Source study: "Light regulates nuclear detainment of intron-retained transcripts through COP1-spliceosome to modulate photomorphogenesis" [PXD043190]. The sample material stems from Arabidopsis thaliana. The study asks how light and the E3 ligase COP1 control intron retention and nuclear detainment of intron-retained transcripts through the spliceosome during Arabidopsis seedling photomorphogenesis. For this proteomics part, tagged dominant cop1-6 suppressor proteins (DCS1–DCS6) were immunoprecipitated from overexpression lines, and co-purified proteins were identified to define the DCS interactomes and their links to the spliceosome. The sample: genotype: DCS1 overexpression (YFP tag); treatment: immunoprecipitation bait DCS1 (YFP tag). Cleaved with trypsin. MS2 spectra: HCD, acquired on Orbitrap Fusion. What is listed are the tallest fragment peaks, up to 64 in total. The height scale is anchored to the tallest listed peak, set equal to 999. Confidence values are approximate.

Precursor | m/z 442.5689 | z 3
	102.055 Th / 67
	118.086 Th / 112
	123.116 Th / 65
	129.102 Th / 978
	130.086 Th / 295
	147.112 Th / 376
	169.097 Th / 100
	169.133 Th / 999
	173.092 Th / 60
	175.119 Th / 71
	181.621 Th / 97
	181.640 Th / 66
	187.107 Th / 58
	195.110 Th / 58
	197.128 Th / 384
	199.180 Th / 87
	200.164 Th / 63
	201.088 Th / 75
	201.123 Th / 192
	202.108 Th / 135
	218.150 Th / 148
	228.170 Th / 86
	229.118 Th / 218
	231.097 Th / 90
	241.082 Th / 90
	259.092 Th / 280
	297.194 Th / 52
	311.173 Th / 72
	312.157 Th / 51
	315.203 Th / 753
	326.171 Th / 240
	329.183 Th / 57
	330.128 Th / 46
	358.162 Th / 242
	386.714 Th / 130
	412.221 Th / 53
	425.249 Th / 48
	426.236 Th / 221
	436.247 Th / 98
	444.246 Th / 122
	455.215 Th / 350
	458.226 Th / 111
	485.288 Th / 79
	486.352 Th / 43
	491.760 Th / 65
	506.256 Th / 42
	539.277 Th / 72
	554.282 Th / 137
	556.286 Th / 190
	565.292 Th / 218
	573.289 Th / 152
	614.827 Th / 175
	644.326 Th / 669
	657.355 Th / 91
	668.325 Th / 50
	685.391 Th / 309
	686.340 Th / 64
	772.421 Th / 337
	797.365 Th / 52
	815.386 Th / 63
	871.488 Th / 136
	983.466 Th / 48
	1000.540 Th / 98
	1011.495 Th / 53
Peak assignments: {"102.055": "Imm-E", "129.102": "y1-H2O", "130.086": "y1-NH3", "147.112": "y1", "169.097": "int. PA", "169.133": "a2", "173.092": "int. AE-CO", "197.128": "b2", "201.088": "int. AE", "201.123": "y2-NH3", "218.150": "y2", "228.170": "int. VK", "229.118": "int. VE", "231.097": "int. EE-CO", "241.082": "int. EE-H2O", "259.092": "int. EE", "297.194": "y3-H2O", "311.173": "int. KAE-H2O", "315.203": "y3", "326.171": "b3", "329.183": "int. KAE", "330.128": "int. AEE", "358.162": "int. VEE", "386.714": "y7^2", "426.236": "y4-H2O", "436.247": "y8^2", "444.246": "y4", "455.215": "b4", "458.226": "int. KAEE", "491.760": "y9-H2O^2", "506.256": "b9^2", "554.282": "b5", "556.286": "y10-H2O^2", "565.292": "y10^2", "573.289": "y5", "614.827": "y11^2", "644.326": "y6", "772.421": "y7", "871.488": "y8", "1000.540": "y9", "1011.495": "b9"}
Best candidate: PVEEVKAEEPAK - 99%
PTMs: none
Molecular formula: C58H96N14O21
Monoisotopic mass: 1324.6874 Da
Share of listed intensity explained: 83%
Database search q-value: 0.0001
Precursor neutral mass: 1324.685 Da
Peptide ends: one end was not made by the enzyme
Residues whose order the peaks leave open: none